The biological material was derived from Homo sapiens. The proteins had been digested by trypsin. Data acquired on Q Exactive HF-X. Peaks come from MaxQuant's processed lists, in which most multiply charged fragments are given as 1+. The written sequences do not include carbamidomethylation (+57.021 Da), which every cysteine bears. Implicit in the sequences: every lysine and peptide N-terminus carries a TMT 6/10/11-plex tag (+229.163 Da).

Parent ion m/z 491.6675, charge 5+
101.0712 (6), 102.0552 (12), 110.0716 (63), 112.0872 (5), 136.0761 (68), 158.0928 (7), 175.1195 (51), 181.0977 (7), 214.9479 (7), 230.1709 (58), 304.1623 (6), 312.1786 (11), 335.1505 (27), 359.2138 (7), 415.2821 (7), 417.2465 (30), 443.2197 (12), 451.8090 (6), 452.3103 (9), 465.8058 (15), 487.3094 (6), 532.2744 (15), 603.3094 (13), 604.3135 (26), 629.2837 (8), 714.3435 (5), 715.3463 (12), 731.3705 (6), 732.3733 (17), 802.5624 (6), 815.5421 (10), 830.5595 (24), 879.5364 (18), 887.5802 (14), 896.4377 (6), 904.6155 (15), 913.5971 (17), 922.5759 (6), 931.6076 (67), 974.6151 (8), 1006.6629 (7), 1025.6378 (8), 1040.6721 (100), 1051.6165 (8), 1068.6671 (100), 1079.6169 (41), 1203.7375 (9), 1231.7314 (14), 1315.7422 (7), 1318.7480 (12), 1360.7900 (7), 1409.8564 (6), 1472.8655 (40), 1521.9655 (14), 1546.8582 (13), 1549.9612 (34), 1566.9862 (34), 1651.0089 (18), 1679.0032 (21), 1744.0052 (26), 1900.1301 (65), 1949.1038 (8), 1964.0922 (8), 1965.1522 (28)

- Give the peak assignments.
  imm. E	102.06
imm. H	110.07
imm. R-NH3	112.09
imm. Y	136.08
y1-NH3	158.09
y1	175.12
intact tag	230.17
y2	312.18
y3	443.22
y5	629.28
b3	879.54
a5	1051.62
b5	1079.62
a7	1521.97
b7	1549.96
a8	1651.01
b8	1679.00

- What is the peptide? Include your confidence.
  YEKAEIKEM(ox)GEMHR
Est. probability: 99%
Other possibilities: nothing close

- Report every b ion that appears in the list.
  b3, b5, b7 and b8.

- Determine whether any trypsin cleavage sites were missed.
  2 missed, following K3 and K7.

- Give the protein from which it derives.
  Epithelial cell adhesion molecule (EPCAM, P16422), residues 297 to 310.